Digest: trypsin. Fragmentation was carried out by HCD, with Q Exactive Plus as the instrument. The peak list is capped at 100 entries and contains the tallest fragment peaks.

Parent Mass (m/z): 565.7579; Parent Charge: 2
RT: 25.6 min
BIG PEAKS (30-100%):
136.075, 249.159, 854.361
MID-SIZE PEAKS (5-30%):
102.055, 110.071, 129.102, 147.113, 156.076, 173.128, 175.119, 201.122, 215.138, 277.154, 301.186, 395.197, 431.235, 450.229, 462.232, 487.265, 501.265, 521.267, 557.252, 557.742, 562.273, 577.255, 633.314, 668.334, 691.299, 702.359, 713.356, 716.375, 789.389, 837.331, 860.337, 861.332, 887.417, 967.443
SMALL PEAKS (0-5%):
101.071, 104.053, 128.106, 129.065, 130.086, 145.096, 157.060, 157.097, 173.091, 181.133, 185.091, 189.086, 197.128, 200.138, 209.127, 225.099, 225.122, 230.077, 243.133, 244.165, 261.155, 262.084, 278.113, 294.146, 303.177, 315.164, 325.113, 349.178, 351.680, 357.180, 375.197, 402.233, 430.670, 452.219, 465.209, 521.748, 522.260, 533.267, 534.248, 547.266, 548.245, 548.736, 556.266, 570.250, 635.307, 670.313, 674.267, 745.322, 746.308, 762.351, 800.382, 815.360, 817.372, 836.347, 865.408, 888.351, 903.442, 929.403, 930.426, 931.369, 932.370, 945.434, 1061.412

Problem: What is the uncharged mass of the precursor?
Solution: The expression (m/z − 1.00728) × 2 evaluates to 1129.501 Da.

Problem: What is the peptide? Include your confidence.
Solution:
1) YLYNDSNNK (99%)

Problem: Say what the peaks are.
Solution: 147.113 is y1, 261.155 is y2, 375.197 is y3, 462.232 is y4, 577.255 is y5, 691.299 is y6, 854.361 is y7, 967.443 is y8, 277.154 is b2, 129.102 is y1-H2O, 130.086 is y1-NH3, 674.267 is y6-NH3, 836.347 is y7-H2O, 837.331 is y7-NH3, 249.159 is a2, 230.077 is ND internal, 278.113 is YN internal, 136.075 is immonium Y
Probable co-eluting peptide: DTRQEDDAEAMQQR [z=3] - 175.119 is y1, 303.177 is y2, 431.235 is y3, 562.273 is y4, 633.314 is y5, 762.351 is y6, 860.337 is b7, 931.369 is b8